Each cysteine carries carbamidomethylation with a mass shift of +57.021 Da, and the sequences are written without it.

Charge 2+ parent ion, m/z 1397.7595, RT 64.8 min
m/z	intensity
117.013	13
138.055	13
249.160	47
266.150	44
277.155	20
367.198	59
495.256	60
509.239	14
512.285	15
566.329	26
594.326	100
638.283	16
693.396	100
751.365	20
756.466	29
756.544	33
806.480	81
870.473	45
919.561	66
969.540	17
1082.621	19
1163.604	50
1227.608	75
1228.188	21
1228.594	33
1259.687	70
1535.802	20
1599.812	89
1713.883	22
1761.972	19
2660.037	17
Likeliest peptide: YLPPATQVVLISATLPHEILEM(+15.99)TNK
Confidence: 0.90
Modified residues: oxidation on M22
Monoisotopic mass: 2793.4987 Da
Error: +2.1 ppm
Intensity explained: 63%
Backbone bonds with an ion: 9 of 24
Species: Homo sapiens
Measured neutral mass: 2793.504 Da
Order not fixed by the main ion series: Y1-L2, P3-V8, S12-L15, P16-I19, M22-K25
What each peak is: 509.239 y4, 638.283 y5, 751.365 y6, 1227.608 y10, 1599.812 y14, 1259.687 y23^2+, 277.155 b2, 870.473 b8, 969.540 b9, 1082.621 b10, 1163.604 y10-CH4SO, 1535.802 y14-CH4SO, 1761.972 y16-CH4SO, 249.160 a2, 266.150 internal PPA, 367.198 internal PPAT, 495.256 internal PPATQ, 594.326 internal PPATQV

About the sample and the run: Protein cleavage by trypsin. Tandem mass spectra were obtained by HCD.